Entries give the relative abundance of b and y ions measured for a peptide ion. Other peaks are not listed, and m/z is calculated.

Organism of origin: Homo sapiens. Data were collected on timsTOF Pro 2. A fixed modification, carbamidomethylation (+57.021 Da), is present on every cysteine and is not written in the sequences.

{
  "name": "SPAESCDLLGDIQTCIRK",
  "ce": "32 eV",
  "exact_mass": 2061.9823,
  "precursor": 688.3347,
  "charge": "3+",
  "masses": [472.204, 576.329, 632.234, 677.376, 747.261, 796.400, 805.435, 839.916, 904.438, 939.956, 973.430, 1145.478, 1203.651],
  "heights": [61, 55, 15, 15, 15, 56, 68, 75, 100, 15, 42, 32, 37],
  "annotation": ["b5", "y4", "b6", "y5", "b7", "y13²⁺", "y6", "y14²⁺", "y15²⁺", "y16²⁺", "b9", "b11", "y10"]
}

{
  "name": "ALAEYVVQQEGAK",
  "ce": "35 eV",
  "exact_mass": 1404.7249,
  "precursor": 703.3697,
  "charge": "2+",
  "masses": [256.166, 275.171, 385.208, 404.214, 532.273, 548.271, 647.340, 660.331, 746.408, 759.400, 858.468, 874.467, 1002.525, 1021.531, 1150.574, 1221.611],
  "heights": [94, 76, 55, 80, 53, 40, 38, 100, 48, 73, 87, 12, 12, 77, 47, 37],
  "annotation": ["b3", "y3", "b4", "y4", "y5", "b5", "b6", "y6", "b7", "y7", "y8", "b8", "b9", "y9", "y10", "y11"]
}

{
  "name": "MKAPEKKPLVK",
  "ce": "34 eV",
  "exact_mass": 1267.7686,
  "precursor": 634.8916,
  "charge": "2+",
  "masses": [246.181, 260.143, 331.180, 428.233, 456.318, 584.413, 685.370, 712.508, 813.465, 910.518, 938.603, 1009.640],
  "heights": [20, 44, 42, 35, 100, 26, 8, 16, 15, 7, 35, 31],
  "annotation": ["y2", "b2", "b3", "b4", "y4", "y5", "b6", "y6", "b7", "b8", "y8", "y9"]
}